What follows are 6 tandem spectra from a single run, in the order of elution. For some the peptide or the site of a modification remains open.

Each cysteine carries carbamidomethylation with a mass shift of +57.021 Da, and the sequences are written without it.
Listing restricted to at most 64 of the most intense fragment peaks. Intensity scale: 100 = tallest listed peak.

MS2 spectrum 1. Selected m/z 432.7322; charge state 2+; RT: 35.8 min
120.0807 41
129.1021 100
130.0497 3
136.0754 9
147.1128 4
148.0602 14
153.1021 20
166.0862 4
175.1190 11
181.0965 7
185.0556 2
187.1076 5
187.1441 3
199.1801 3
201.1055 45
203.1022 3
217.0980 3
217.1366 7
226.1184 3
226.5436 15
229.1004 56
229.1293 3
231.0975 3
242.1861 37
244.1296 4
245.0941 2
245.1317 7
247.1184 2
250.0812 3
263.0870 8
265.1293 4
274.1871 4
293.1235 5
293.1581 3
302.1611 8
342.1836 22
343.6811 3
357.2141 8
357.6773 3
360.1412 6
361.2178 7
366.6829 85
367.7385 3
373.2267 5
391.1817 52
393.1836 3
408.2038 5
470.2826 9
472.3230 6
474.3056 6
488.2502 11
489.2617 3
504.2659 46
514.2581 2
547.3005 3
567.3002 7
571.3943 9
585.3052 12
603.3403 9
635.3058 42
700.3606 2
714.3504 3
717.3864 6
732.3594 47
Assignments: immonium F at 120.0807, y(1) at 175.1190, b(2)-NH3 at 245.0941, y(2) at 274.1871, y(3) at 361.2178, y(4) at 474.3056, y(5) at 603.3403, y(6)-NH3 at 700.3606, y(6) at 717.3864
Likeliest peptide: FNELSVR
Probability correct: 0.90
Modifications: none
Apparently also in the isolation window: MPMLKDE, 2+, precursor 432.20. Ions: y(1) at 148.0602, b(2) at 229.1004, y(2) at 263.0870, b(3) at 360.1412, y(3) at 391.1817, y(4) at 504.2659, y(5) at 635.3058, y(6) at 732.3594

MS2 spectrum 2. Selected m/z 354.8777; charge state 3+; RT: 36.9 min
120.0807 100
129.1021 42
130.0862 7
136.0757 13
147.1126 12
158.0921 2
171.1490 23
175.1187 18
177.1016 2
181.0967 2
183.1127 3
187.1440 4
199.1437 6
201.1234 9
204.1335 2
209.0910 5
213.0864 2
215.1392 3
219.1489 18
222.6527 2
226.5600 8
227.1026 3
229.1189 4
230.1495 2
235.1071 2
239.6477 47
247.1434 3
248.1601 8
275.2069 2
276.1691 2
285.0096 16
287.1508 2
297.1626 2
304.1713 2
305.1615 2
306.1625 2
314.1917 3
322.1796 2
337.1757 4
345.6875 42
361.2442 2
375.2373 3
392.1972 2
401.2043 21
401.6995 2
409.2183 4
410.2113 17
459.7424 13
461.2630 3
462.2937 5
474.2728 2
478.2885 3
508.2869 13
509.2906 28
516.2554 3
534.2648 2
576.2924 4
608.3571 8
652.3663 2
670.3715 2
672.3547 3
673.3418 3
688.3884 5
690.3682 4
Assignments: immonium F at 120.0807, y(1)-H2O at 129.1021, y(1)-NH3 at 130.0862, y(1) at 147.1126, y(2)-H2O at 230.1495, y(2) at 248.1601, y(3) at 361.2442, b(3) at 375.2373, y(4) at 462.2937, y(6)-H2O at 670.3715, y(6) at 688.3884
Likeliest peptide: VKFPETLTK
Probability correct: 0.99
Modifications: none

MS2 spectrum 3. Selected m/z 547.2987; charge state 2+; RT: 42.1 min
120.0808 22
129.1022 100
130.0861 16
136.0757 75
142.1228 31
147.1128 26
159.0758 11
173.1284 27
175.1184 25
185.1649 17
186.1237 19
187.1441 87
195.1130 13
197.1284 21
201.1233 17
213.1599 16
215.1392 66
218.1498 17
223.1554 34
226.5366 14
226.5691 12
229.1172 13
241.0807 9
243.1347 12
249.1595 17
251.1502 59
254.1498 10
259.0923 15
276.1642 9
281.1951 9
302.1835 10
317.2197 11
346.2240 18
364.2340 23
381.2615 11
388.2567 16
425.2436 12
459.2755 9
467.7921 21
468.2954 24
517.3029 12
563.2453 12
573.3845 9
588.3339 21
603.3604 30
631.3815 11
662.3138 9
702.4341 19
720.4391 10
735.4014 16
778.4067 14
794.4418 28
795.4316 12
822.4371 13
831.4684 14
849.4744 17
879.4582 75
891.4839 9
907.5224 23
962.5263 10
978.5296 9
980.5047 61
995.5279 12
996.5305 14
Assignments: immonium F at 120.0808, y(1)-H2O at 129.1022, y(1)-NH3 at 130.0861, y(1) at 147.1128, a(2) at 187.1441, b(2)-H2O at 197.1284, y(2)-NH3 at 201.1233, b(2) at 215.1392, y(2) at 218.1498, b(3)-H2O at 254.1498, y(3) at 317.2197, y(4) at 388.2567, y(5) at 517.3029, y(6) at 588.3339, y(7) at 735.4014, y(8) at 822.4371, y(9) at 879.4582, y(10) at 980.5047
Likeliest peptide: ITGSFAEAVAK
Probability correct: 0.99
Modifications: none

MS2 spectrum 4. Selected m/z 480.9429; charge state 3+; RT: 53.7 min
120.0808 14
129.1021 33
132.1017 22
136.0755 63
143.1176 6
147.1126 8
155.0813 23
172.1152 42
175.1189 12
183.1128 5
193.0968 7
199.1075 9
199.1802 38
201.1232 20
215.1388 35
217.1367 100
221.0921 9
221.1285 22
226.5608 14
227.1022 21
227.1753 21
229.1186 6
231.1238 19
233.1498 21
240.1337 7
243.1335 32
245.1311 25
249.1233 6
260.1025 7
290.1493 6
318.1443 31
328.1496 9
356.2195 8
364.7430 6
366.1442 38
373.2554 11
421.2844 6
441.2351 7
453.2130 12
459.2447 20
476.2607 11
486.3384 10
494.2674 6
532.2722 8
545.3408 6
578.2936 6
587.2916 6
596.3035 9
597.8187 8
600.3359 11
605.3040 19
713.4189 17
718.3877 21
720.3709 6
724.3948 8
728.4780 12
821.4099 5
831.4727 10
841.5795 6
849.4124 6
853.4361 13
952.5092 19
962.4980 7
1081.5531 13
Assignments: y(1) at 175.1189, y(6)^2+ at 364.7430, y(3) at 373.2554, y(7)^2+ at 421.2844, y(4) at 486.3384, y(6) at 728.4780
Likeliest peptide: NNEEIINKLVVR
Probability correct: 0.90
Modifications: none

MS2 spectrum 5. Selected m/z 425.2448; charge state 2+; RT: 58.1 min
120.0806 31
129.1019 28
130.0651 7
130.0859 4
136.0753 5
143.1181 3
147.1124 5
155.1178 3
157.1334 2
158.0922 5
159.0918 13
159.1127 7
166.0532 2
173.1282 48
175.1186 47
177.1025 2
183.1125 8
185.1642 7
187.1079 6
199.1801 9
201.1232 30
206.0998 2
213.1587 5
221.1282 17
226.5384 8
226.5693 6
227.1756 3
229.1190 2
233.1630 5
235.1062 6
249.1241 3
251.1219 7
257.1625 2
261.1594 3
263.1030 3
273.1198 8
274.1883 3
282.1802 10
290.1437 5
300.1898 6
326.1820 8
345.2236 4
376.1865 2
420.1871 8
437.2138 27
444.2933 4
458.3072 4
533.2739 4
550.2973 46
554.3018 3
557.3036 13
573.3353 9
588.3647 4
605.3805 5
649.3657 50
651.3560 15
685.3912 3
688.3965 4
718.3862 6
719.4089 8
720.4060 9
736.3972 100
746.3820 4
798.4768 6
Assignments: immonium F at 120.0806, y(1)-NH3 at 158.0922, internal-SV-CO at 159.1127, a(2) at 173.1282, y(1) at 175.1186, b(2)-H2O at 183.1125, internal-VL-CO at 185.1642, internal-SV at 187.1079, b(2) at 201.1232, internal-VL at 213.1587, internal-LF-CO at 233.1630, internal-FD-CO at 235.1062, internal-LF at 261.1594, internal-FD at 263.1030, y(2)-NH3 at 273.1198, b(3)-H2O at 282.1802, y(2) at 290.1437, b(3) at 300.1898, internal-LFD at 376.1865, y(3)-NH3 at 420.1871, y(3) at 437.2138, y(4)-NH3 at 533.2739, y(4) at 550.2973, y(5) at 649.3657, y(6)-H2O at 718.3862, y(6) at 736.3972
Likeliest peptide: ISVLFDR
Probability correct: 0.99
Modifications: none

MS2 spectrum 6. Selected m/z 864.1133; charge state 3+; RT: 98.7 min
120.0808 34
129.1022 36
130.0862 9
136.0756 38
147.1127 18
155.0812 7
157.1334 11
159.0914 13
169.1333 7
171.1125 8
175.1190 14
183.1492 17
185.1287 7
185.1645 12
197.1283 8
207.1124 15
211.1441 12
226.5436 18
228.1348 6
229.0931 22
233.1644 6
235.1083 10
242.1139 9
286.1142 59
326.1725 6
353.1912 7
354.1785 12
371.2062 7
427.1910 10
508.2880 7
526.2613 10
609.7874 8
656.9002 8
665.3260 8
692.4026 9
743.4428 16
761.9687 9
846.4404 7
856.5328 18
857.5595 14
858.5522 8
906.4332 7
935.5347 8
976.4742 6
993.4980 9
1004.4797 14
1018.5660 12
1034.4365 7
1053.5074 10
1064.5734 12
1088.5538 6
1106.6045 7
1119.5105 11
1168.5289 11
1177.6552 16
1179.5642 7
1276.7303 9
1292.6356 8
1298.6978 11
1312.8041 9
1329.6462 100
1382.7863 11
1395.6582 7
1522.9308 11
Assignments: immonium F at 120.0808, y(1) at 175.1190, y(10) at 1088.5538, b(11) at 1179.5642, b(12) at 1292.6356, y(12) at 1298.6978
Likeliest peptide: NRFDISQFGGGLPLEEVIDTGVAR
Probability correct: 0.60
Alternatives: anything else - 0.40
Apparently also in the isolation window: GYINLDFADVESVMR, 2+, precursor 864.92. Ions: y(8) at 906.4332, y(9) at 1053.5074, y(10) at 1168.5289, y(12) at 1395.6582

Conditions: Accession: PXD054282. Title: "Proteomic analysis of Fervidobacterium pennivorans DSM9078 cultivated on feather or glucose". The sample was sourced from Fervidobacterium pennivorans DSM 9078. The study asks which enzymes the thermophilic anaerobe Fervidobacterium pennivorans DSM 9078 uses to degrade chicken feather keratin. Cells were grown with feather or glucose as the sole carbon source, and both the cellular proteome and the exoproteome were analysed by label-free shotgun proteomics. Sample conditions: strain: DSM 9078; genome: CP003260. The digestion used trypsin. The instrument used was Orbitrap Exploris 480.